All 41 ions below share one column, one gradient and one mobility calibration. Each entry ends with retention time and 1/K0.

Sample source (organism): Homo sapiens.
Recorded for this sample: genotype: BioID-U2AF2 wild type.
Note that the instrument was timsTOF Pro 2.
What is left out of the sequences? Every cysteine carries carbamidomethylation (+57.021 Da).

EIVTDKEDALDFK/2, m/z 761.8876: 56.5 min, 1/K0 1.061
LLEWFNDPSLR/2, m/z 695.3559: 83.6 min, 1/K0 0.973
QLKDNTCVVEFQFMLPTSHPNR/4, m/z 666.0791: 75.6 min, 1/K0 0.951
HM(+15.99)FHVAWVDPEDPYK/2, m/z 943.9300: 61.3 min, 1/K0 1.151
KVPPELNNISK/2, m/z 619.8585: 39.6 min, 1/K0 0.953
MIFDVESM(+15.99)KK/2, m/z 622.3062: 48.1 min, 1/K0 0.964
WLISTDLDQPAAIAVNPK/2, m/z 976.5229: 86.0 min, 1/K0 1.193
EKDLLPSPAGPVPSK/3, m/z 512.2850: 54.1 min, 1/K0 0.760
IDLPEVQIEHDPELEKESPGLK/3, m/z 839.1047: 70.7 min, 1/K0 1.059
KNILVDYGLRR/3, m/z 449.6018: 47.3 min, 1/K0 0.790
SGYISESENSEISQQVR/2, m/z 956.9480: 52.5 min, 1/K0 1.129
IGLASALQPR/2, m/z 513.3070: 54.0 min, 1/K0 0.848
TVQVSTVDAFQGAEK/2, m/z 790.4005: 57.6 min, 1/K0 1.067
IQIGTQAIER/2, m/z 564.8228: 51.4 min, 1/K0 0.921
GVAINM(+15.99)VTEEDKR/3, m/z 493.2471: 36.4 min, 1/K0 0.812
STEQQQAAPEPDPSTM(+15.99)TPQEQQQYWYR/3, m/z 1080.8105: 60.0 min, 1/K0 1.072
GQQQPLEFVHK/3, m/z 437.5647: 44.0 min, 1/K0 0.750
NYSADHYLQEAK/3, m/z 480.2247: 40.4 min, 1/K0 0.848
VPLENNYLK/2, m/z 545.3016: 52.5 min, 1/K0 0.916
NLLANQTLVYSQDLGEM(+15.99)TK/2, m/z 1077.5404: 73.5 min, 1/K0 1.226
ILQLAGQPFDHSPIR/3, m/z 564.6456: 67.8 min, 1/K0 0.832
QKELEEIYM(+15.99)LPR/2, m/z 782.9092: 60.0 min, 1/K0 1.104
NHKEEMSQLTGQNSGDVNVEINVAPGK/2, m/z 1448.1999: 57.8 min, 1/K0 1.361
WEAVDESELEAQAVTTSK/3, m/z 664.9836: 68.5 min, 1/K0 0.941
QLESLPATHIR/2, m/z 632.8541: 45.9 min, 1/K0 1.009
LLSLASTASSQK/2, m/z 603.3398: 49.1 min, 1/K0 0.956
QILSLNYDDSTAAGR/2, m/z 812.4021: 62.0 min, 1/K0 1.084
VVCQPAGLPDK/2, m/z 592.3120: 41.3 min, 1/K0 0.925
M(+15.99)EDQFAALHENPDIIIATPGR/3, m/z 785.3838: 74.8 min, 1/K0 0.947
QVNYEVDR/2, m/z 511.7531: 36.0 min, 1/K0 0.882
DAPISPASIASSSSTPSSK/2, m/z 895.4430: 57.3 min, 1/K0 1.129
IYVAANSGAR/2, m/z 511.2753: 32.8 min, 1/K0 0.871
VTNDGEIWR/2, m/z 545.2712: 45.4 min, 1/K0 0.881
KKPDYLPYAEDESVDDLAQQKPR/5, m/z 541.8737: 57.4 min, 1/K0 0.881
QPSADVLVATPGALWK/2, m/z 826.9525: 80.8 min, 1/K0 1.087
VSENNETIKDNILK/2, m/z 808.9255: 45.8 min, 1/K0 1.086
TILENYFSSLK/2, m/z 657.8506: 80.3 min, 1/K0 0.990
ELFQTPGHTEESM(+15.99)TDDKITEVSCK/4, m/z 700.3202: 54.6 min, 1/K0 0.959
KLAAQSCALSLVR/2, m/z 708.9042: 53.0 min, 1/K0 1.053
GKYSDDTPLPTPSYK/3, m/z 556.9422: 49.2 min, 1/K0 0.874
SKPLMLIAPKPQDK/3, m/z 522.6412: 44.5 min, 1/K0 0.883